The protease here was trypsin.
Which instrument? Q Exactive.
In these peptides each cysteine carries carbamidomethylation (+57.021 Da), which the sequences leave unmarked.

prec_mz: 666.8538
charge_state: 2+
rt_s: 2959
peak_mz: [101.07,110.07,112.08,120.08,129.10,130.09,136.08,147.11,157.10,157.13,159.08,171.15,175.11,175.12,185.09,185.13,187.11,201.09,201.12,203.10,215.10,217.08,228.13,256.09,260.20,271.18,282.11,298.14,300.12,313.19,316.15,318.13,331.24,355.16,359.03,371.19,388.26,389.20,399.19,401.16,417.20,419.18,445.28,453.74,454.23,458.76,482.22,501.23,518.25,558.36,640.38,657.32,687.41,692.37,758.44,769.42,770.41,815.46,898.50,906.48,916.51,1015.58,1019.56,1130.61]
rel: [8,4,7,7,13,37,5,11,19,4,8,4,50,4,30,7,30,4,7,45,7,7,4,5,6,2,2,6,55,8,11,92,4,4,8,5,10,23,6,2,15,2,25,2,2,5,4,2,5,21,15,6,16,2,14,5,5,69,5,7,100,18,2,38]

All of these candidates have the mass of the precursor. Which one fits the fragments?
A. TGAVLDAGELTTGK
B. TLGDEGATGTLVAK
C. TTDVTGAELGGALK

C. Totals of matched b and y ions: 2 for A, 1 for B and 17 for C.

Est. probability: 0.99
What each peak is: y10 916.51; b3 318.13; y9 815.46; b3-H2O 300.12; a2 175.11; b2 203.10; y12 1130.61; y1-NH3 130.09; b2-H2O 185.09; internal DV-CO 187.11; y5 445.28; a4 389.20; y6 558.36; y11 1015.58; y7 687.41; b4 417.20; y8 758.44; y1-H2O 129.10; internal TDV 316.15; y1 147.11; y4 388.26; internal TG 159.08; internal VT 201.12; internal DV 215.10; internal TD 217.08; internal AL 185.13; b4-H2O 399.19; internal TDV-H2O 298.14; y2 260.20; internal GAEL 371.19; b5 518.25; y10-H2O 898.50; y10++ 458.76; internal AE 201.09; internal LGG 228.13; internal AL-CO 157.13; y3 331.24